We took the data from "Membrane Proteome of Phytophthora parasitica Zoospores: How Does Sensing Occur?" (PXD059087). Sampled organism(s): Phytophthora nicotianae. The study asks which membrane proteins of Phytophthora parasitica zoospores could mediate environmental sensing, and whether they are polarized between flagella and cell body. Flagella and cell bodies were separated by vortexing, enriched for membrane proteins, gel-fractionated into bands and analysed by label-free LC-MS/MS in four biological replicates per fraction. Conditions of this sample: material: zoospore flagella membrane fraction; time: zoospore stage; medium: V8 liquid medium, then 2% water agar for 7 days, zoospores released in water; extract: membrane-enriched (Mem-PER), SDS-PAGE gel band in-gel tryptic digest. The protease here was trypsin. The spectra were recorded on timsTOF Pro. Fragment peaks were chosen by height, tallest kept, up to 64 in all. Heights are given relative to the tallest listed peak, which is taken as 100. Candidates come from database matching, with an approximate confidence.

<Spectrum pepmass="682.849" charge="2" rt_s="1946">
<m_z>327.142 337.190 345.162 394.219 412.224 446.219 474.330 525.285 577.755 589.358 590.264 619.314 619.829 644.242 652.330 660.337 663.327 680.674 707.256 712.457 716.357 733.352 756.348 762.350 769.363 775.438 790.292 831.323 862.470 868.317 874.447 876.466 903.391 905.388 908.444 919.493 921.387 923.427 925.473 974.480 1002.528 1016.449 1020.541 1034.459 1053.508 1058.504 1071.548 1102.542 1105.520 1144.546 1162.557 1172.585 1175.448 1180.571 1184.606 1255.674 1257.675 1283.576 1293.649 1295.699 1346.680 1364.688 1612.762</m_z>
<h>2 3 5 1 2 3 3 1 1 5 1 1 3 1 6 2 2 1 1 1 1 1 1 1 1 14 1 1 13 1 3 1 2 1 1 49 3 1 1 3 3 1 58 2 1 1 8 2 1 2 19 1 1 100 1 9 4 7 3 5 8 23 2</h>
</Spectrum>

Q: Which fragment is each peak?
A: 345.162 b3+, 474.330 y4+, 589.358 y5+, 590.264 b6+, 775.438 y6+, 862.470 y7+, 919.493 y8+, 1002.528 y9-H2O+, 1020.541 y9+, 1162.557 y10-H2O+, 1180.571 y10+, 1293.649 y11+, 1364.688 parent+

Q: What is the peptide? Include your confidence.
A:
  ALC[Carbamidomethyl]TGSWDTLLK (0.99)

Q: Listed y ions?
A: y4, y5, y6, y7, y8, y9, y10 and y11.

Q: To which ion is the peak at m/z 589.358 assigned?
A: Identity of m/z 589.358: y5+ - the last 5 residues (DTLLK), charge 1+.